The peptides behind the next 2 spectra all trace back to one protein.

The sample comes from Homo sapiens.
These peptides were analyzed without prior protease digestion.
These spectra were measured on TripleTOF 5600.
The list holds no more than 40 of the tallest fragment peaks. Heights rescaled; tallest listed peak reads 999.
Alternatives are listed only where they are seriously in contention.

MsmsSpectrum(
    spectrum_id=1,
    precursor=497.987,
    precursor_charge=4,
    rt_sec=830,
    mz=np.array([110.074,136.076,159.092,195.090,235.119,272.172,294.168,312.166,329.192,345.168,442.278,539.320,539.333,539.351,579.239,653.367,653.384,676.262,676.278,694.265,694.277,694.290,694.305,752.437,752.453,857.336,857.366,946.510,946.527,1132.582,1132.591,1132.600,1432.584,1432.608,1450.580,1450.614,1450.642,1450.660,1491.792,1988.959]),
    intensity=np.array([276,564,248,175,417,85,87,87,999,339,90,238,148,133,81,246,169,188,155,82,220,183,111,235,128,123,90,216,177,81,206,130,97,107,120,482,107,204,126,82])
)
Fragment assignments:
  272.172 y2 +PR
  329.192 y3 +G
  442.278 y4 +I
  539.333 y5 +P
  653.367 y6 +N
  752.437 y7 +V
  946.527 y9 +GH
  1132.600 y10 +W
  235.119 b2 +HP
  694.277 b6
  857.336 b7 +Y
  1450.614 b12
  312.166 y3-NH3
  345.168 b3-H2O
  676.262 b6-H2O
  1432.608 b12-H2O
  110.074 immonium H
  136.076 immonium Y
  159.092 immonium W
Candidate: HPQSEDYWGHVNPIGPR
Probability correct: 0.99

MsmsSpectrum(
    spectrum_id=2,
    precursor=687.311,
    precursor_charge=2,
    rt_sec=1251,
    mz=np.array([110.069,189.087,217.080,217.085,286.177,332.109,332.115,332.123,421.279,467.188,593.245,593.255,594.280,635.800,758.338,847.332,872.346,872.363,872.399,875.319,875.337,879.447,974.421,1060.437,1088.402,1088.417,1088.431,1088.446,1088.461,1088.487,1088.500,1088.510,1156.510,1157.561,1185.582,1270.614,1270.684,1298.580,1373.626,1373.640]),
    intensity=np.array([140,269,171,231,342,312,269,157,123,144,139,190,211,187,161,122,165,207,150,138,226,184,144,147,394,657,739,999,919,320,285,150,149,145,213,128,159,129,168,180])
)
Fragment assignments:
  286.177 y3 +PIG
  879.447 y8
  217.080 b2 +SE
  332.109 b3 +D
  875.337 b7
  1088.446 b9 +VN
  593.255 b10++ +P
  1298.580 b11 +I
  189.087 a2
  110.069 immonium H
Candidate: SEDYWGHVNPIG
Probability correct: 0.99

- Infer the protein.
  UDP-glucuronic acid decarboxylase 1 (UXS1, Q8NBZ7).

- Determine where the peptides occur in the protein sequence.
  HPQSEDYWGHVNPIGPR (212-228), SEDYWGHVNPIG (215-226).

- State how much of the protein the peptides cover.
  The covered part amounts to 17 of 420 residues (4%).